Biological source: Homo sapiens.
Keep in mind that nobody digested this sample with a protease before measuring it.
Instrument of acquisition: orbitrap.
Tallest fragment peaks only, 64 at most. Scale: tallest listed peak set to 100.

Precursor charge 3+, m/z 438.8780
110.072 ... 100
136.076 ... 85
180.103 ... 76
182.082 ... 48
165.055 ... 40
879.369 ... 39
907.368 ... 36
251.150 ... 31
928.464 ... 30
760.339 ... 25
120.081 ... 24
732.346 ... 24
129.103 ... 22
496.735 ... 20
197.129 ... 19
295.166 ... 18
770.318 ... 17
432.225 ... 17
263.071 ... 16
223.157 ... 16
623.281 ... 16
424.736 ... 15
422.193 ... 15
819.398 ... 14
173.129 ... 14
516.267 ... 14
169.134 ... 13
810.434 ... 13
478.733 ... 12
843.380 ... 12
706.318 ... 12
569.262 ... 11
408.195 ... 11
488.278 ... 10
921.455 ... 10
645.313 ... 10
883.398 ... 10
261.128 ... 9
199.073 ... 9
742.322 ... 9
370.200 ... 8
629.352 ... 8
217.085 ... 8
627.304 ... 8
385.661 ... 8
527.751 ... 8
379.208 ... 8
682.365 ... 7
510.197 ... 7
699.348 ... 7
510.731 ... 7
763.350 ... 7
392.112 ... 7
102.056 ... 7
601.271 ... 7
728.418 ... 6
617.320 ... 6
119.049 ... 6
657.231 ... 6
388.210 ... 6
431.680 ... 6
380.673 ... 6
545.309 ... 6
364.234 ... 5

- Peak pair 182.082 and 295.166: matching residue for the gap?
  Here the gap is 113.084, a match for leucine or isoleucine (L/I) with its residue mass of 113.084.

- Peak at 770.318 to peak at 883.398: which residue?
  Gap of 113.080 observed, consistent with residue mass 113.084 for leucine or isoleucine (L/I).

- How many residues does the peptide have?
  The peptide is 11 residues long.

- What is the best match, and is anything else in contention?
  LM[+15.9949]DEGAHLHIY
Conf.: 99%

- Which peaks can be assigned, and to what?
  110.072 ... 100 immonium H
136.076 ... 85 immonium Y
180.103 ... 76 unassigned
182.082 ... 48 y1
165.055 ... 40 unassigned
879.369 ... 39 unassigned
907.368 ... 36 unassigned
251.150 ... 31 unassigned
928.464 ... 30 unassigned
760.339 ... 25 unassigned
120.081 ... 24 unassigned
732.346 ... 24 unassigned
129.103 ... 22 unassigned
496.735 ... 20 unassigned
197.129 ... 19 b2-CH4SO
295.166 ... 18 y2
770.318 ... 17 b7
432.225 ... 17 y3
263.071 ... 16 unassigned
223.157 ... 16 unassigned
623.281 ... 16 unassigned
424.736 ... 15 unassigned
422.193 ... 15 unassigned
819.398 ... 14 b8-CH4SO
173.129 ... 14 unassigned
516.267 ... 14 unassigned
169.134 ... 13 unassigned
810.434 ... 13 y7
478.733 ... 12 unassigned
843.380 ... 12 unassigned
706.318 ... 12 b7-CH4SO
569.262 ... 11 unassigned
408.195 ... 11 unassigned
488.278 ... 10 unassigned
921.455 ... 10 y8-H2O
645.313 ... 10 unassigned
883.398 ... 10 b8
261.128 ... 9 b2
199.073 ... 9 unassigned
742.322 ... 9 a7
370.200 ... 8 unassigned
629.352 ... 8 unassigned
217.085 ... 8 unassigned
627.304 ... 8 unassigned
385.661 ... 8 b7^2+
527.751 ... 8 y9^2+
379.208 ... 8 internal-GAHL
682.365 ... 7 y5
510.197 ... 7 unassigned
699.348 ... 7 unassigned
510.731 ... 7 b9^2+
763.350 ... 7 unassigned
392.112 ... 7 internal-M[+15.9949]DE
102.056 ... 7 immonium E
601.271 ... 7 y10^2+
728.418 ... 6 unassigned
617.320 ... 6 unassigned
119.049 ... 6 unassigned
657.231 ... 6 unassigned
388.210 ... 6 internal-HLH
431.680 ... 6 unassigned
380.673 ... 6 unassigned
545.309 ... 6 y4
364.234 ... 5 internal-LHI